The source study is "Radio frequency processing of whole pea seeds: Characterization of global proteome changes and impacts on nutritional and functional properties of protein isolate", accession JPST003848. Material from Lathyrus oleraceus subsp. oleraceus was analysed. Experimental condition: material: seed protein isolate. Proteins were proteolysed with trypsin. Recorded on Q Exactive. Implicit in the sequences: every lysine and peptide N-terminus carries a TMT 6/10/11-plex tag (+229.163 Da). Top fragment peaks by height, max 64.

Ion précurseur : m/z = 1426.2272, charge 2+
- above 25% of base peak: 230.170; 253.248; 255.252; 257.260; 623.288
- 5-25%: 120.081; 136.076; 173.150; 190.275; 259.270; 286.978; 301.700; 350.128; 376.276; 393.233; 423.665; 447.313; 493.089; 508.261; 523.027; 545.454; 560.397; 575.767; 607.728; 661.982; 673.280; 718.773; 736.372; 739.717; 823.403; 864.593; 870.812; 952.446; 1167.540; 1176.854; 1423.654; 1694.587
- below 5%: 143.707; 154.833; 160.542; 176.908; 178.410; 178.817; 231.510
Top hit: YDDLSEQSFYMVGGIEEVIAK
Est. probability: 99%
Mods: only the fixed ones; Theoretical neutral mass: 2850.4403 Da; Backbone bonds with an ion: 10 of 20; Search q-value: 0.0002; Measured neutral mass: 2850.440 Da
Explained peaks:
b3 623.288
intact tag 230.170
y2 447.313
b2 508.261
y1 376.276
y3 560.397
b6 952.446
b8 1167.540
b5 823.403
b4 736.372
Y immonium 136.076
b1 393.233
F immonium 120.081